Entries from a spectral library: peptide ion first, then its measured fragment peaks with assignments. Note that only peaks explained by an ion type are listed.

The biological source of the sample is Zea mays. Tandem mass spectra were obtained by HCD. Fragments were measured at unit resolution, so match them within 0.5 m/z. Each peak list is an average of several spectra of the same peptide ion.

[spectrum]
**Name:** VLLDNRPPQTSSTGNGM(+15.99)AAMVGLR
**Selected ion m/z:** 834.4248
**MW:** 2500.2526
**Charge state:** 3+
175.1   21.8 = y1
185.3   100.0 = a2
213.3   52.4 = b2
345.3   31.2 = y3
444.3   24.3 = y4
575.5   21.7 = y5
646.5   37.9 = y6
711.5   42.3 = b6
712.5   17.6 = b6 isotope
717.6   45.7 = y7
718.6   14.8 = y7 isotope
864.7   20.3 = y8
904.6   15.5 = y9-17
921.5   25.9 = y9
922.6   16.9 = y9 isotope
1022.2   14.8 = y20-18^2+
1031.3   41.5 = y20^2+
1033.7   27.1 = b9
1034.6   15.0 = b9 isotope
1035.6   18.4 = y10
1036.6   15.1 = y10 isotope
1088.9   41.5 = y21^2+
1092.7   27.7 = y11
1093.6   22.6 = y11 isotope
1145.4   81.5 = y22^2+
Assignment confidence: 0.99

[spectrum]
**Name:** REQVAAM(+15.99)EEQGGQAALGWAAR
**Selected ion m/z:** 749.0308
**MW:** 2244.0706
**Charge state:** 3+
129.3   37.3 = a1
159.1   31.9 = Imm-W
175.2   63.6 = y1
402.2   54.0 = b7^2+
503.3   29.9 = y4
513.3   39.8 = b4
531.1   25.4 = b9^2+
560.4   100.0 = y5
584.5   33.4 = b5
655.5   55.6 = b6
673.5   55.3 = y6
744.6   64.9 = y7
745.5   27.0 = y7 isotope
802.5   28.5 = b7
815.7   56.7 = y8
931.6   34.8 = b8
1057.6   42.3 = y11
1060.6   34.9 = b9
Assignment confidence: 0.99

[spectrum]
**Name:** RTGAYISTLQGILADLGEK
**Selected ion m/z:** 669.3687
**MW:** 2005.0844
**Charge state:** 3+
147.2   12.6 = y1
331.9   12.8 = b6^2+
333.2   32.4 = y3
386.3   13.0 = b4
446.4   61.1 = y4
447.4   10.9 = y4 isotope
473.4   7.5 = b9-18^2+
513.5   16.8 = y10-18^2+
521.4   11.8 = a5
549.3   80.8 = b5
550.3   21.6 = b5 isotope
561.4   40.1 = y5
575.1   21.4 = b11^2+
632.4   65.2 = y6
633.4   15.6 = y6 isotope
634.5   22.3 = a6
662.5   41.5 = b6
663.5   14.1 = b6 isotope
721.5   8.3 = a7
731.5   33.3 = b7-18
745.6   86.9 = y7
746.5   24.2 = y7 isotope
749.5   22.0 = b7
750.5   7.8 = b7 isotope
822.6   24.3 = a8
832.6   73.1 = b8-18
850.6   70.4 = b8
851.6   26.5 = b8 isotope
858.6   20.2 = y8
915.7   100.0 = y9
916.7   38.1 = y9 isotope
963.6   37.5 = b9
964.6   14.6 = b9 isotope
1043.7   24.5 = y10
1044.6   11.3 = y10 isotope
1091.7   11.0 = b10
1148.7   44.0 = b11
1149.7   18.6 = b11 isotope
Assignment confidence: 0.99